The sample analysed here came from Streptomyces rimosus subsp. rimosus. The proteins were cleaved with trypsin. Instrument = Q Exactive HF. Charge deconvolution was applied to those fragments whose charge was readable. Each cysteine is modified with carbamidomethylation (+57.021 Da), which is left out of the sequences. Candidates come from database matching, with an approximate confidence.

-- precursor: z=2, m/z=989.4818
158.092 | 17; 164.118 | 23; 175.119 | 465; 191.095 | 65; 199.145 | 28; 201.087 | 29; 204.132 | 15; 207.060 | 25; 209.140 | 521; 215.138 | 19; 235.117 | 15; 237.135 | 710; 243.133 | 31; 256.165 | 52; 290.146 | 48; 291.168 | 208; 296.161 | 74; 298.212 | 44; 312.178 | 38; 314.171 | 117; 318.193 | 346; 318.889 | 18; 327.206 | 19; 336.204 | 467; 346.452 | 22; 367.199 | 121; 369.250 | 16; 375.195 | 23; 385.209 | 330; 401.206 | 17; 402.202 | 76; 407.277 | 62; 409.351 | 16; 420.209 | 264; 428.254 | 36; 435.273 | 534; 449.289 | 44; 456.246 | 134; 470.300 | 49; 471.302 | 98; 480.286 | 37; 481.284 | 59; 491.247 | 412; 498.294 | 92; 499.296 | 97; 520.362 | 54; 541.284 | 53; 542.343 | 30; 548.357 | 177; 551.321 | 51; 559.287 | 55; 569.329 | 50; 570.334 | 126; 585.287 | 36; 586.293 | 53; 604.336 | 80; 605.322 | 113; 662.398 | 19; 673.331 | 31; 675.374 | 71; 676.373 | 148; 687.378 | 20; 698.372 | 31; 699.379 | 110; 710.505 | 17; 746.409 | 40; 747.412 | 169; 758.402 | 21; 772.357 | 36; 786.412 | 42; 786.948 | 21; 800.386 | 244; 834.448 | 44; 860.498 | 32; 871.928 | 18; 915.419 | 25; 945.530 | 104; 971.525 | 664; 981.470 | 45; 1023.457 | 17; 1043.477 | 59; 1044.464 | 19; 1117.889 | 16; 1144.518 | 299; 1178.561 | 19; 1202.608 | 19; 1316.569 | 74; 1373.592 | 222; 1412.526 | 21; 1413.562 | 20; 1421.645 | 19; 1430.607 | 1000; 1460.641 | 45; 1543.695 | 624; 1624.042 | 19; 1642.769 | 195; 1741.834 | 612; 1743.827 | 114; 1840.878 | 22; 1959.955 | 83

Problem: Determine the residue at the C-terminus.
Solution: R, arginine.

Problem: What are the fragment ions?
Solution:
175.119,y1
312.178,y2
541.284,y5
800.386,y7
915.419,y8
1043.477,y10
1144.518,y11
1316.569,y13
1373.592,y14
1430.607,y15
1543.695,y16
772.357,y16^2+
1642.769,y17
1741.834,y18
237.135,b2
336.204,b3
435.273,b4
548.357,b5
662.398,b7
834.448,b9
158.092,y1-NH3
318.193,b3-H2O
209.140,a2
407.277,a4
520.362,a5
199.145,internal VV
298.212,internal VVV
327.206,internal VIGG
369.250,internal VVIG

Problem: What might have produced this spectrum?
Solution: HVVVIGGGDTGADCVGTAHR - almost certain, 99%